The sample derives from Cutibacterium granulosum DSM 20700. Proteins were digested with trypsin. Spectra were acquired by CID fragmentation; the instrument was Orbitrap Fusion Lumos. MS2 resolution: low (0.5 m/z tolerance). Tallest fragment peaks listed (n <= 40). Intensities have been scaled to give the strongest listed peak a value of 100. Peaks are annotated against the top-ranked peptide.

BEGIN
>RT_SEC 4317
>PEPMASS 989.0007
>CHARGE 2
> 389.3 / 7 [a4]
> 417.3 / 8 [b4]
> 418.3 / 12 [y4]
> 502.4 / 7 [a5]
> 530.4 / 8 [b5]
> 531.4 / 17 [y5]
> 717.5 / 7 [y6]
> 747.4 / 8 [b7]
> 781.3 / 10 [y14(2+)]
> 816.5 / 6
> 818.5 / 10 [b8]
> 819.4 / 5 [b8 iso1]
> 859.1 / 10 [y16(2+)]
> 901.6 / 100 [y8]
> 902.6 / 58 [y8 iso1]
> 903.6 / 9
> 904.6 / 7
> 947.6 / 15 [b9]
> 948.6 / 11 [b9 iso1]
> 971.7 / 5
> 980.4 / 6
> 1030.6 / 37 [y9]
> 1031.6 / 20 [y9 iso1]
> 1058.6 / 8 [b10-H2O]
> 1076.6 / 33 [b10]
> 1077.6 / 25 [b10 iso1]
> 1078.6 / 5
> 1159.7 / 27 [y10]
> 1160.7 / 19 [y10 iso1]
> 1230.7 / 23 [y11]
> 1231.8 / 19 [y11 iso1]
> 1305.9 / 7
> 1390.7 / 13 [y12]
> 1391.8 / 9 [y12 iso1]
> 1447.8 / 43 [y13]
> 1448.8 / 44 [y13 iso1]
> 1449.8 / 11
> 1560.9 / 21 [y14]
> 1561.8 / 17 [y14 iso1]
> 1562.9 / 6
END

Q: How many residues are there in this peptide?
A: 18 residues.

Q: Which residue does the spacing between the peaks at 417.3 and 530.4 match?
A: The distance between the peaks is 113.1, which fits the residue mass of leucine or isoleucine (L/I), 113.1.

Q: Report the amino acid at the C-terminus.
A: R, arginine.

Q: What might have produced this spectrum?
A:
#1 LFGVLGC(cam)AEEPSWLTAAR (0.99)

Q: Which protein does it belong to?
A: Metal binding protein (H641_08912, U1EUC6), residues 188 to 205 (shared; other genes: 1).

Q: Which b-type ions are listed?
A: b4, b5, b7, b8, b9 and b10.